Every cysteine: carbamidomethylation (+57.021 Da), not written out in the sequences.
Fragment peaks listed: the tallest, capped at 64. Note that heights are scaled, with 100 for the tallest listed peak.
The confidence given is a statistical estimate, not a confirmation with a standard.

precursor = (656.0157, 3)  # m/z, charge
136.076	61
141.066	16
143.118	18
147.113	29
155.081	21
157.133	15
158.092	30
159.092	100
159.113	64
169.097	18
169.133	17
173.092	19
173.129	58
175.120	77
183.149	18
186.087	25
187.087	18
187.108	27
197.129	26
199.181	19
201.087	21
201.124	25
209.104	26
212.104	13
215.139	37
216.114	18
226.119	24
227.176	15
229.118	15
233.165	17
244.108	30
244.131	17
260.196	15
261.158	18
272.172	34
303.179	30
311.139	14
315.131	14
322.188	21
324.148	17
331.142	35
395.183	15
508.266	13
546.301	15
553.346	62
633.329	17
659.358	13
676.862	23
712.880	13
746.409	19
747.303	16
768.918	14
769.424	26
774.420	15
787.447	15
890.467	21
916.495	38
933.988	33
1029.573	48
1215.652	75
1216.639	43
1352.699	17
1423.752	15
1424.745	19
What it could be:
1. VSGWLAHWLEQLRENK [0.99]
Modifications: none
Elemental formula: C90H136N26O24
Error: +1.6 ppm
Matched intensity: 44%
Bond coverage: 13 of 15
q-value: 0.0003
Protein: Citrate synthase (gltA, A0A0K2GD35)
Protein's organism: Nitrospira moscoviensis
Neutral mass: 1965.025 Da
Order not shown by the fragments: Q11-L12, R13-E14
Interpreted peaks:
147.113: y1
159.092: immonium W
159.113: a2
169.097: b2-H2O
187.087: y3-NH3^2
187.108: b2
226.119: b3-H2O
244.131: b3
261.158: y2
322.188: int LAH
331.142: int SGW
395.183: int AHW
508.266: int WLAH
546.301: y4
676.862: y10^2
768.918: y12^2
769.424: y6-H2O
787.447: y6
890.467: y14^2
916.495: y7
933.988: y15^2
1029.573: y8
1215.652: y9
1352.699: y10
1423.752: y11
1424.745: y11 M+1

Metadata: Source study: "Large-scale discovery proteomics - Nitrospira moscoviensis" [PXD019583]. Taxon: Nitrospira moscoviensis. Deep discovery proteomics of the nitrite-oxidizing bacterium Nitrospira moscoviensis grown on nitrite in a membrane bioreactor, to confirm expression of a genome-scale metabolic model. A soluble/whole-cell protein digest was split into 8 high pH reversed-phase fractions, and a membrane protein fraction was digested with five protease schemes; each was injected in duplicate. The sample: strain: M-1; genome: NZ_CP011801.1; material: cells; medium: NOB mineral salts medium with nitrite; setting: membrane bioreactor, steady state; extract: membrane protein fraction (DDM solubilised). Cleavage enzyme: trypsin. Acquired on Q Exactive.